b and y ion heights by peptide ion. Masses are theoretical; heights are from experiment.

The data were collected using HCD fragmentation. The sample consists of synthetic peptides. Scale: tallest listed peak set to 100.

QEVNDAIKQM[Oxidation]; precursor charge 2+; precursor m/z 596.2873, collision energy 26
166.053, 20 = y1; 258.108, 46 = b2; 294.112, 26 = y2; 357.177, 22 = b3; 418.203, 8 = y7^2; 422.207, 100 = y3; 467.737, 8 = y8^2; 471.220, 4 = b4;
513.764, 1 = b9^2; 532.258, 1 = y9^2; 535.291, 47 = y4; 586.247, 5 = b5; 606.328, 44 = y5; 657.284, 4 = b6; 721.355, 31 = y6; 770.368, 6 = b7;
835.398, 48 = y7; 898.463, 2 = b8; 934.466, 36 = y8; 1026.521, 3 = b9; 1063.509, 3 = y9

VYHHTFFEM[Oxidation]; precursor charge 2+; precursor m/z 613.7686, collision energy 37
166.053, 100 = y1; 263.139, 4 = b2; 295.096, 7 = y2; 319.656, 2 = b5^2; 393.190, 4 = b6^2; 400.198, 41 = b3; 414.173, 4 = y6^2; 442.164, 2 = y3;
537.257, 13 = b4; 638.305, 20 = b5; 785.373, 12 = b6; 932.441, 6 = b7; 964.398, 2 = y7; 1061.484, 3 = b8

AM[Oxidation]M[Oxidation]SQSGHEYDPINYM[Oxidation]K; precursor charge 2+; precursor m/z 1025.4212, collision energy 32
147.113, 13 = y1; 219.080, 19 = b2; 294.148, 45 = y2; 366.115, 10 = b3; 453.147, 4 = b4; 457.212, 37 = y3; 571.254, 47 = y4; 581.206, 4 = b5;
635.229, 6 = b11^2; 663.295, 3 = y10^2; 668.238, 4 = b6; 683.756, 6 = b12^2; 725.259, 2 = b7; 735.322, 3 = y12^2; 740.298, 7 = b13^2; 781.391, 100 = y6;
797.319, 12 = b14^2; 842.867, 6 = y14^2; 862.318, 9 = b8; 878.851, 6 = b15^2; 896.418, 13 = y7; 991.361, 11 = b9; 1059.482, 11 = y8; 1154.424, 11 = b10;
1188.524, 13 = y9; 1269.451, 51 = b11; 1325.583, 7 = y10; 1382.604, 9 = y11; 1469.637, 12 = y12; 1479.588, 13 = b13; 1593.631, 6 = b14; 1597.695, 2 = y13;
1684.727, 3 = y14; 1756.694, 3 = b15

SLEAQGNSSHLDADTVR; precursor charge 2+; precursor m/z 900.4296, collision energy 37
175.119, 45 = y1; 201.123, 100 = b2; 274.187, 11 = y2; 330.166, 55 = b3; 375.235, 80 = y3; 401.203, 17 = b4; 463.738, 17 = y8^2; 490.262, 16 = y4;
561.299, 96 = y5; 636.302, 10 = y12^2; 676.326, 56 = y6; 735.850, 10 = y14^2; 789.410, 53 = y7; 926.469, 34 = y8; 1013.501, 28 = y9; 1100.533, 27 = y10;
1214.576, 14 = y11; 1271.597, 78 = y12; 1399.656, 16 = y13; 1470.693, 18 = y14

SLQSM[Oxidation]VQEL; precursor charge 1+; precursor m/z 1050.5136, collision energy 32
132.102, 25 = y1; 201.123, 46 = b2; 261.145, 8 = y2; 329.182, 99 = b3; 389.203, 38 = y3; 416.214, 78 = b4; 488.271, 17 = y4; 563.249, 100 = b5;
635.307, 10 = y5; 662.318, 64 = b6; 722.339, 7 = y6; 790.376, 14 = b7; 919.419, 18 = b8

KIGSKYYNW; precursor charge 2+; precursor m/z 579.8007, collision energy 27
205.097, 49 = y1; 242.186, 28 = b2; 299.208, 5 = b3; 319.140, 37 = y2; 386.240, 9 = b4; 420.734, 5 = b7^2; 477.756, 19 = b8^2; 482.203, 7 = y3;
514.335, 12 = b5; 515.753, 12 = y8^2; 645.267, 5 = y4; 677.398, 9 = b6; 773.362, 5 = y5; 840.461, 23 = b7; 860.394, 5 = y6; 917.415, 100 = y7;
954.504, 28 = b8; 1030.499, 51 = y8

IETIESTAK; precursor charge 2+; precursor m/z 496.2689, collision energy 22
243.134, 56 = b2; 344.182, 7 = b3; 375.206, 3 = y7^2; 406.230, 4 = y4; 535.272, 11 = y5; 648.356, 11 = y6; 749.404, 100 = y7; 878.447, 20 = y8

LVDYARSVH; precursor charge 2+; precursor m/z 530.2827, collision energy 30
156.077, 35 = y1; 213.160, 20 = b2; 328.187, 12 = b3; 366.693, 6 = y6^2; 424.206, 13 = y7^2; 473.741, 25 = y8^2; 498.278, 5 = y4; 569.315, 10 = y5;
732.379, 16 = y6; 847.406, 100 = y7; 904.489, 22 = b8; 946.474, 11 = y8

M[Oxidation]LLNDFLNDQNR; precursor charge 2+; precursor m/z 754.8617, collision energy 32
175.119, 9 = y1; 261.127, 75 = b2; 289.162, 8 = y2; 374.211, 74 = b3; 417.220, 44 = y3; 488.254, 5 = b4; 532.247, 18 = y4; 568.260, 2 = y9^2;
603.281, 6 = b5; 646.290, 55 = y5; 750.349, 2 = b6; 759.374, 50 = y6; 906.443, 59 = y7; 1021.470, 42 = y8; 1135.513, 100 = y9; 1248.597, 57 = y10;
1361.681, 5 = y11

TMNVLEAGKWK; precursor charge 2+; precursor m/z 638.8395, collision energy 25
147.113, 13 = y1; 233.095, 47 = b2; 333.192, 20 = y2; 347.138, 53 = b3; 446.207, 40 = b4; 518.309, 20 = y4; 522.795, 73 = y9^2; 559.291, 7 = b5;
588.316, 20 = y10^2; 589.346, 33 = y5; 718.388, 53 = y6; 831.472, 100 = y7; 930.541, 27 = y8; 1044.584, 73 = y9; 1130.566, 7 = b10

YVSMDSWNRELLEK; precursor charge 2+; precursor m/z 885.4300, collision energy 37
147.113, 60 = y1; 263.139, 100 = b2; 276.155, 40 = y2; 350.171, 42 = b3; 389.239, 21 = y3; 502.324, 15 = y4; 587.814, 10 = y9^2; 754.364, 7 = y12^2;
787.467, 10 = y6; 901.510, 19 = y7; 1087.589, 19 = y8; 1174.621, 69 = y9; 1268.536, 18 = b10; 1289.648, 33 = y10; 1381.620, 18 = b11; 1420.689, 14 = y11;
1494.705, 8 = b12; 1507.721, 82 = y12; 1606.789, 4 = y13

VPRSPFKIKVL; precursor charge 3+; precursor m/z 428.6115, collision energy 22
132.102, 22 = y1; 197.128, 1 = b2; 231.170, 6 = y2; 269.161, 2 = b5^2; 300.726, 6 = y5^2; 342.695, 5 = b6^2; 359.265, 5 = y3; 406.742, 11 = b7^2;
422.786, 2 = y7^2; 440.262, 2 = b4; 463.285, 6 = b8^2; 472.349, 17 = y4; 527.332, 35 = b9^2; 544.353, 5 = y9^2; 576.866, 61 = b10^2; 592.879, 100 = y10^2;
600.444, 14 = y5; 684.383, 18 = b6; 747.513, 1 = y6; 812.478, 1 = b7; 925.562, 2 = b8

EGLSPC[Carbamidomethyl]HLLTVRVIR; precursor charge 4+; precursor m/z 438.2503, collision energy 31
175.119, 7 = y1; 187.071, 2 = b2; 369.577, 12 = y9^3; 372.248, 9 = y6^2; 387.271, 2 = y3; 422.920, 23 = y10^3; 428.790, 17 = y7^2; 455.271, 100 = y11^3;
484.282, 39 = y12^3; 485.332, 30 = y8^2; 553.861, 78 = y9^2; 633.877, 64 = y10^2; 682.403, 12 = y11^2; 725.919, 4 = y12^2; 856.573, 1 = y7

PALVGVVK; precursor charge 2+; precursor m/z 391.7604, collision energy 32
147.113, 100 = y1; 169.097, 51 = b2; 246.181, 29 = y2; 282.181, 21 = b3; 345.250, 3 = y3; 381.250, 6 = b4; 402.271, 23 = y4; 438.271, 17 = b5;
501.340, 22 = y5; 537.340, 9 = b6; 614.424, 31 = y6; 685.461, 50 = y7